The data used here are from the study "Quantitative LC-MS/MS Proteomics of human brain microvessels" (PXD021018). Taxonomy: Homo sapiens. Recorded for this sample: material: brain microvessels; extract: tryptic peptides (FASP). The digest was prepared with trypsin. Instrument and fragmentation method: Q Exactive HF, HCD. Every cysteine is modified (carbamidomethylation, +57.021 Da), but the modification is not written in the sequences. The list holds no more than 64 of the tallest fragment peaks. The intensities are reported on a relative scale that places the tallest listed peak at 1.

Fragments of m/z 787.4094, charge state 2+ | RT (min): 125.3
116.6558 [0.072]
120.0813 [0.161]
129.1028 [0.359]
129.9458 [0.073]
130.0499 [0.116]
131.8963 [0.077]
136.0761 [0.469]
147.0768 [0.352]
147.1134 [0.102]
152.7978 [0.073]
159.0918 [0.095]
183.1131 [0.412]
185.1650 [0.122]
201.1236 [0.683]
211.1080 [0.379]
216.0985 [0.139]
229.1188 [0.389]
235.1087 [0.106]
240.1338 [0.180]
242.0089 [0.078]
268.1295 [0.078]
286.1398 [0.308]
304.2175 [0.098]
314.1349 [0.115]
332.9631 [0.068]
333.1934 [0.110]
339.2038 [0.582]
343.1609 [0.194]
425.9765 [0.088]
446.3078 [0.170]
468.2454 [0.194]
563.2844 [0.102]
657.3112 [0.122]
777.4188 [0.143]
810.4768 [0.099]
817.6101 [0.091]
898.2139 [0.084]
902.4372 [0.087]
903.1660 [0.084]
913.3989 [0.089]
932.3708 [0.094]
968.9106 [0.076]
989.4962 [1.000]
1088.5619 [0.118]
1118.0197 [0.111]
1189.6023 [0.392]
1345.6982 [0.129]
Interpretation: EVGVTVPDTITEWK (0.99)
Chemical formula: C71H112N16O24; Error: +0.4 ppm; Matched intensity: 52%; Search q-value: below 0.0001; Measured neutral mass: 1572.804 Da; Cleavage: one end was not made by the enzyme
Ion assignments: 129.1028 -> y1-H2O | 147.1134 -> y1 | 159.0918 -> immonium W | 201.1236 -> a2 | 211.1080 -> b2-H2O | 229.1188 -> b2 | 268.1295 -> b3-H2O | 286.1398 -> b3 | 314.1349 -> int(PDT) | 333.1934 -> y2 | 468.2454 -> b5-H2O | 563.2844 -> y4 | 657.3112 -> int(PDTITE) | 777.4188 -> y6 | 989.4962 -> y8 | 1088.5619 -> y9 | 1189.6023 -> y10 | 1345.6982 -> y12